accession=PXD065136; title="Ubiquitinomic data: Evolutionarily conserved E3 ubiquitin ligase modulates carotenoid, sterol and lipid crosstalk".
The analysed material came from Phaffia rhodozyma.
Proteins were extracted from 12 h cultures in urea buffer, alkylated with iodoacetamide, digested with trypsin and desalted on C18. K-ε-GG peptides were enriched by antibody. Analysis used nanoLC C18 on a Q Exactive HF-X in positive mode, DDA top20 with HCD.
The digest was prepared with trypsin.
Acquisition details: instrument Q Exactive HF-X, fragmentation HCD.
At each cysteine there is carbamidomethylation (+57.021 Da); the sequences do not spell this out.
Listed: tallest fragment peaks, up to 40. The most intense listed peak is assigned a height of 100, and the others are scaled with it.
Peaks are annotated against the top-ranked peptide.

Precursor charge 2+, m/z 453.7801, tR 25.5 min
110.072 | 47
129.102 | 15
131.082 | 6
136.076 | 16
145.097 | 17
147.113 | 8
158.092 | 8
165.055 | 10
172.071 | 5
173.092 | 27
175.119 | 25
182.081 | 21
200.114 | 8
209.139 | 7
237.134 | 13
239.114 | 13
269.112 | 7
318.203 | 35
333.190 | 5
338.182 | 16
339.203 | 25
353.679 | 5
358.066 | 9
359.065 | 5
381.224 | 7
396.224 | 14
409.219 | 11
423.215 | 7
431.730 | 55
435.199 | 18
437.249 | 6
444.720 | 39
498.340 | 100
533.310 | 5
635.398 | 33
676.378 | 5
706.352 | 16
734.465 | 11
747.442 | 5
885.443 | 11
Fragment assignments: 175.119 is y1+ +R, 498.340 is y4+ +PLL, 635.398 is y5+ +H, 318.203 is y5++, 734.465 is y6+ +V, 173.092 is b2+ +TA, 409.219 is b4+ +VH, 158.092 is y1-NH3+, 145.097 is a2+, 381.224 is a4+, 209.139 is int. VH-CO, 237.134 is int. VH, 110.072 is imm(H)
Shortlist: {"TAVHPLLR": 0.98}
Molecular formula: C41H71N13O10
Monoisotopic mass: 905.5447 Da
Precursor mass error: +1.1 ppm
Bonds covered: 4 of 7
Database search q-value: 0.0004
Protein match: Zn-finger transcription factor (A0A0F7SRD9)
Observed mass: 905.546 Da